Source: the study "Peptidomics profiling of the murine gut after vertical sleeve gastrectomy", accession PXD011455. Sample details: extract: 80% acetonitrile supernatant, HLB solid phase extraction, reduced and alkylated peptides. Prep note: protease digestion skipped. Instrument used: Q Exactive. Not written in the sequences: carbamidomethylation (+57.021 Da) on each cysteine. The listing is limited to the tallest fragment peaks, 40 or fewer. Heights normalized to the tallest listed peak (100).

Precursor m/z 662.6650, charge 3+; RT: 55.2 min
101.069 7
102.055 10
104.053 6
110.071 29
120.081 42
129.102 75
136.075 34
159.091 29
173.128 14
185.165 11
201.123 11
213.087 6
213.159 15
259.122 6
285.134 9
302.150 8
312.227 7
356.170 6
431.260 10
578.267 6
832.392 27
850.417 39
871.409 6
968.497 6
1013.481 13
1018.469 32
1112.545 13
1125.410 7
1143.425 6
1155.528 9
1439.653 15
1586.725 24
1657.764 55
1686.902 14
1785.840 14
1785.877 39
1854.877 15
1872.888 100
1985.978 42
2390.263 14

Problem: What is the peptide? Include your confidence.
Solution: ISKAFHFHWGGRDWEL, confident

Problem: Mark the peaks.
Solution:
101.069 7 none
102.055 10 Imm-E
104.053 6 none
110.071 29 Imm-H
120.081 42 Imm-F
129.102 75 none
136.075 34 none
159.091 29 Imm-W
173.128 14 a2+
185.165 11 none
201.123 11 b2+
213.087 6 none
213.159 15 none
259.122 6 none
285.134 9 internal-FH
302.150 8 none
312.227 7 none
356.170 6 internal-AFH
431.260 10 none
578.267 6 y9++
832.392 27 y7+
850.417 39 none
871.409 6 none
968.497 6 b8+
1013.481 13 none
1018.469 32 y8+
1112.545 13 none
1125.410 7 none
1143.425 6 none
1155.528 9 y9+
1439.653 15 y11+
1586.725 24 y12+
1657.764 55 y13+
1686.902 14 none
1785.840 14 none
1785.877 39 none
1854.877 15 b15+
1872.888 100 y15+
1985.978 42 precursor+
2390.263 14 none

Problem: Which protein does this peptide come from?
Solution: Carbonic anhydrase 6 (Ca6, P18761), residues 105 to 120; it is shared, with other genes numbering 1.